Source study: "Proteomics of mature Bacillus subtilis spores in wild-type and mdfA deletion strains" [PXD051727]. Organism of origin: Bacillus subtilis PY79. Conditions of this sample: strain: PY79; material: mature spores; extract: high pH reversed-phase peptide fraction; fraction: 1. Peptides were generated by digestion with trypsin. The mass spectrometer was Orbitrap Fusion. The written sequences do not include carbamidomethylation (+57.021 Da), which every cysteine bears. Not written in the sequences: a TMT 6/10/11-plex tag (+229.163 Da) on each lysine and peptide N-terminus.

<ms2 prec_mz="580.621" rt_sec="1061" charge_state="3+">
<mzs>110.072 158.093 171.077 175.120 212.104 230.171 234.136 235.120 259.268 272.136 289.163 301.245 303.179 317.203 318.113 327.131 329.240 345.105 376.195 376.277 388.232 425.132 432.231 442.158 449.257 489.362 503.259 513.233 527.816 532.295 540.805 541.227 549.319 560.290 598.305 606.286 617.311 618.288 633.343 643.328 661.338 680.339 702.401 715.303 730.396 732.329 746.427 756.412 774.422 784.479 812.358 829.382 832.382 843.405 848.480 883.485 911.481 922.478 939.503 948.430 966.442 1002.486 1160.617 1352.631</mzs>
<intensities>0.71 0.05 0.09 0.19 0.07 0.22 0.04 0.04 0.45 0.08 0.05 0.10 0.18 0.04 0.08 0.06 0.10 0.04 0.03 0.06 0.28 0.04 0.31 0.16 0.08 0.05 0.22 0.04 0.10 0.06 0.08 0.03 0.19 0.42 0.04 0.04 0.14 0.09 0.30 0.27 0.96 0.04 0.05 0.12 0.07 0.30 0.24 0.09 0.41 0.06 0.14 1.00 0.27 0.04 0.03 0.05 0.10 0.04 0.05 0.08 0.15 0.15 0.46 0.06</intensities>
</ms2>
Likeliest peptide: SDQTIHPNDDVNR
Confidence in the match: 99%
Mods: only the fixed ones | From protein: Fumarate hydratase class II (fumC, P07343) | Residues: 122-134 | Species: Bacillus subtilis | Observed mass: 1738.841 Da | Peptide ends: one end was not made by the enzyme
What each peak is:
imm. H: 110.072
y1-NH3: 158.093
y1: 175.120
internal PN: 212.104
tag ion: 230.171
internal HP: 235.120
y2-NH3: 272.136
y2: 289.163
b1: 317.203
internal PND: 327.131
internal NDD: 345.105
y3: 388.232
b2: 432.231
internal PNDD: 442.158
y4: 503.259
a3: 532.295
internal PNDDV: 541.227
b3: 560.290
y5: 618.288
a4: 633.343
b4-H2O: 643.328
b4: 661.338
y6-NH3: 715.303
y6: 732.329
a5: 746.427
b5-H2O: 756.412
b5: 774.422
y7-NH3: 812.358
y7: 829.382
a6: 883.485
b6: 911.481
y8-H2O: 948.430
y8: 966.442
b10: 1352.631